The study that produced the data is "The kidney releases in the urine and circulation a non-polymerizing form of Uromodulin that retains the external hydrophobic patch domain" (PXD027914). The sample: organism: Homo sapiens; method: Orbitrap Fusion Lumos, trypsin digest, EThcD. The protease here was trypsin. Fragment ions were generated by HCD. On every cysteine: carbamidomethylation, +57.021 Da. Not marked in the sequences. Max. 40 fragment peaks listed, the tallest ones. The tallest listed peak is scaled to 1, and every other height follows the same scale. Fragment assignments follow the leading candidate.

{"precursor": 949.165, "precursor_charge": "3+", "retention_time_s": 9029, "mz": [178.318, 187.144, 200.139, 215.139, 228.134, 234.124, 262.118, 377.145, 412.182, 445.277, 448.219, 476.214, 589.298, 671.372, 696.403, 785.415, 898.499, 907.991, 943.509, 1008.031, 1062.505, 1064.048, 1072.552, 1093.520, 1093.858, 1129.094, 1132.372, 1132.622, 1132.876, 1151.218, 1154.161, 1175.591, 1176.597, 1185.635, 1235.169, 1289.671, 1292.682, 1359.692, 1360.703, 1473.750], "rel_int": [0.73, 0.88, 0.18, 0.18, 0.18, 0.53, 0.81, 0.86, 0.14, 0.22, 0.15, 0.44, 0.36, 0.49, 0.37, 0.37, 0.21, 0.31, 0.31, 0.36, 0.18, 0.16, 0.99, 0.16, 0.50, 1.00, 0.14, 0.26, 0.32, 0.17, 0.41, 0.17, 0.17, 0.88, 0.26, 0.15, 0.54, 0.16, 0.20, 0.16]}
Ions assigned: 445.277 is y(4)+; 671.372 is y(6)+; 785.415 is y(7)+; 898.499 is y(8)+; 907.991 is y(17)++; 943.509 is y(18)++; 1008.031 is y(19)++; 1072.552 is y(20)++; 1129.094 is y(21)++; 1185.635 is y(22)++; 1235.169 is y(23)++; 1292.682 is y(24)++; 262.118 is b(2)+; 377.145 is b(3)+; 476.214 is b(4)+; 589.298 is b(5)+; 1064.048 is y(20)-NH3++; 234.124 is a(2)+; 448.219 is a(4)+; 200.139 is IN-CO internal; 228.134 is IN internal; 412.182 is PEGQ internal
Call: NFDVLIEEAGLADRGTFVINPEGQIK
How sure: uncertain
Runners-up: NFDVLIEEAGIADRGTFVINPEGQIK, uncertain
Mass alone cannot separate the I and L versions.
Precursor neutral mass: 2844.473 Da